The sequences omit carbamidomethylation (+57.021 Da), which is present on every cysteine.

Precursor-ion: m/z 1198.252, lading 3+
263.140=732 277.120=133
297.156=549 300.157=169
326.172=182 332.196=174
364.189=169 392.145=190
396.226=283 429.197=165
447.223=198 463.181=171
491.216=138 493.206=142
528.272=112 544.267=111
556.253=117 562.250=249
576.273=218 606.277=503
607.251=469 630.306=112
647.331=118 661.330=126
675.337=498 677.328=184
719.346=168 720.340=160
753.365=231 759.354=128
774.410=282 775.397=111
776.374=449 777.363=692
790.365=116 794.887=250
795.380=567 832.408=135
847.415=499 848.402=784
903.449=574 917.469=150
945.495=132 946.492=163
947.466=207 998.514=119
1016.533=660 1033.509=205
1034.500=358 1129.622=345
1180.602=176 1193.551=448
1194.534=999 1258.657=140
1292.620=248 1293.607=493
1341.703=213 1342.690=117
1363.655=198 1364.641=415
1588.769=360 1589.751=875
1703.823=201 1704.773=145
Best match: LADEFVVELIETLASEMNPQAVCSVAGLCNNAK (very high, 99%)
Modifications: only the fixed ones
Calculated monoisotopic mass: 3591.7259 Da
Cleavages seen: 20 of 32
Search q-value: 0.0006
Observed mass: 3591.734 Da
Fragment assignments:
y3 332.196
y5 606.277
y6 719.346
y7 776.374
y8 847.415
y9 946.492
y10 1033.509
y11 1193.551
y12 1292.620
y13 1363.655
y15 1588.769
y15++ 794.887
b3 300.157
b4 429.197
b5 576.273
b6 675.337
b7 774.410
b8 903.449
b9 1016.533
b10 1129.622
b11 1258.657
y7-NH3 759.354
b9-H2O 998.514
b12-H2O 1341.703
int(PQA) 297.156
int(DEF) 392.145
int(PQAV) 396.226
int(DEFV) 491.216

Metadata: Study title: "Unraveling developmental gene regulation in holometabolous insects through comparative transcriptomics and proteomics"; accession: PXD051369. Sampled organism(s): Bombyx mori. Sample conditions: material: whole animal; time: pupa, day 3 post-pupation; stage: pupa. The proteins were cleaved with trypsin. The spectra come from Orbitrap Exploris 480, and fragmentation was by HCD.